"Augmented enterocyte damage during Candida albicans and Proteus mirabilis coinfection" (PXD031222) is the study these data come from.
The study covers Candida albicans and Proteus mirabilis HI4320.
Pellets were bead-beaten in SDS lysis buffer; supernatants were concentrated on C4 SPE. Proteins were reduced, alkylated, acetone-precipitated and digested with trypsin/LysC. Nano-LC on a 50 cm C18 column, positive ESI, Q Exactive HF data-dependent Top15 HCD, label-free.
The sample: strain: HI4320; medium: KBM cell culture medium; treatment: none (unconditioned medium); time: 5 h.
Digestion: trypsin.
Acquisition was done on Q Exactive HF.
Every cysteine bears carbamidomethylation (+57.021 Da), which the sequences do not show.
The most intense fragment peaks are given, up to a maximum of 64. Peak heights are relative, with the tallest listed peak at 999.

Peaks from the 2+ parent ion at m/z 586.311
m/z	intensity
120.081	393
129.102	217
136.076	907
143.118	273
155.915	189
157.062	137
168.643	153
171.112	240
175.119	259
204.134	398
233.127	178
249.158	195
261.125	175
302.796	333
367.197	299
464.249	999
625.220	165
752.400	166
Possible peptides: {"LGLYFNPYGK": "90%"}
Mods: none; Calculated mass: 1170.6073 Da; Share of listed intensity explained: 72%; Bonds covered: 4 of 9; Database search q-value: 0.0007; Protein: RNA helicase (hrpA, B4ETS2); Position in protein: 1092-1101; Taxon: Proteus mirabilis; Neutral mass: 1170.607 Da; Stretches of unproven order: L1-G2, L3-N6, G9-K10
Peak identities: 120.081 -> imm F, 129.102 -> y1-H2O, 136.076 -> imm Y, 143.118 -> a2, 171.112 -> b2, 204.134 -> y2, 233.127 -> internal PY-CO, 261.125 -> internal PY, 367.197 -> y3, 464.249 -> y4